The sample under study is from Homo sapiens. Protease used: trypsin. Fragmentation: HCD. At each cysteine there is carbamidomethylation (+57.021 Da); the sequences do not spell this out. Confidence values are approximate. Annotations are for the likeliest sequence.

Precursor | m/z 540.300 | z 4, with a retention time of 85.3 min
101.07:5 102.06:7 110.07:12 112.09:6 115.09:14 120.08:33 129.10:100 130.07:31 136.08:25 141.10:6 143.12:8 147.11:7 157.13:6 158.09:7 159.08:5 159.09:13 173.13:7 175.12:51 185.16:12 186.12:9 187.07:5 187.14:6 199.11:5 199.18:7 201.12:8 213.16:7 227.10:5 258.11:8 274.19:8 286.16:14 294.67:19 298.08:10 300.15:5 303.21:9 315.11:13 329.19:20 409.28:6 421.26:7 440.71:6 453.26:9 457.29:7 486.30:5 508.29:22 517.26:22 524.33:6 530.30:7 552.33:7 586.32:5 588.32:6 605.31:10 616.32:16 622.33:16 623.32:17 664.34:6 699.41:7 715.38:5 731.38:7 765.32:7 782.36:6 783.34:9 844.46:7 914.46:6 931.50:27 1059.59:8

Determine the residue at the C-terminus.
R (arginine).

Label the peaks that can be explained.
102.06: immonium E
112.09: immonium R-NH3
120.08: b2-NH3++
158.09: y1-NH3+
175.12: y1+
258.11: int(ADA)
300.15: b5-NH3++
303.21: y2+
453.26: b4-CH4SO+
517.26: b4+
530.30: y9++
552.33: b5-CH4SO+
616.32: b5+
731.38: y6+
844.46: y7+
914.46: y8-NH3+
931.50: y8+
1059.59: y9+

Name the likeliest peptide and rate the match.
- VRM[+15.9949]NVLADALKSINNAEKR: high

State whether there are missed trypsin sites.
The enzyme failed to cut after R2, K11 and K18, giving a count of 3.

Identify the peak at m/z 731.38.
Ion y6+ is the peak at m/z 731.38: the last 6 residues (NNAEKR), charge 1+.